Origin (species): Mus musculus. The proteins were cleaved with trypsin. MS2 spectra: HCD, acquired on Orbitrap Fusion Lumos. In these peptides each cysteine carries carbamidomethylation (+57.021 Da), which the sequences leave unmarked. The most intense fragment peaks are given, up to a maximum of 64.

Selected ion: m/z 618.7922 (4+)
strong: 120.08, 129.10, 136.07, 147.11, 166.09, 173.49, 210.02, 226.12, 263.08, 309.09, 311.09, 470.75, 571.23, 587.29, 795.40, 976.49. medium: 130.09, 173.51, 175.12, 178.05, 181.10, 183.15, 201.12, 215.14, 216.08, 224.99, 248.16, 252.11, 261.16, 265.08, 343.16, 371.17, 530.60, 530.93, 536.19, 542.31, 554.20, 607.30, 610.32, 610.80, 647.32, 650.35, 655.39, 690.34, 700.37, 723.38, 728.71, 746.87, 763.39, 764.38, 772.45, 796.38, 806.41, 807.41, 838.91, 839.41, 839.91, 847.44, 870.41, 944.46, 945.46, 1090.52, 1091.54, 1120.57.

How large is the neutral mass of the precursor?
The neutral mass is 2471.140 Da, from (m/z − 1.00728) × 4.

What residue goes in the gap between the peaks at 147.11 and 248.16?
The residue matching the gap of 101.05 is threonine (T), residue mass 101.05.

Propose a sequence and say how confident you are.
NHGFDPQSPLCVHIM(+15.99)MSGTVTK
Reliability: 90%
Also possible: NHGFDPQSPLCVHIMM(+15.99)SGTVTK - 5%

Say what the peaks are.
b5 571.23
y1-18 129.10
y14^2 795.40
y1 147.11
Imm-F 120.08
y14^3 iso1 530.93
y15^2 iso2 839.91
b2 252.11
y2 248.16
y11^2 610.32
y12^2 690.34
y15^2 iso1 839.41
b5-17 554.20
y14-64^2 763.39
y15^2 838.91
y13^2 746.87
y14^3 530.60
y10 1120.57
PLC internal 371.17
y8-64 806.41
y1-17 130.09
y8 870.41
y7 723.38
Apparently also in the isolation window: RAPFDLFENK, 2+, precursor 618.82. Ions: y2 261.16, b5 587.29, y5 650.35, b6 700.37, b7 847.44, b8 976.49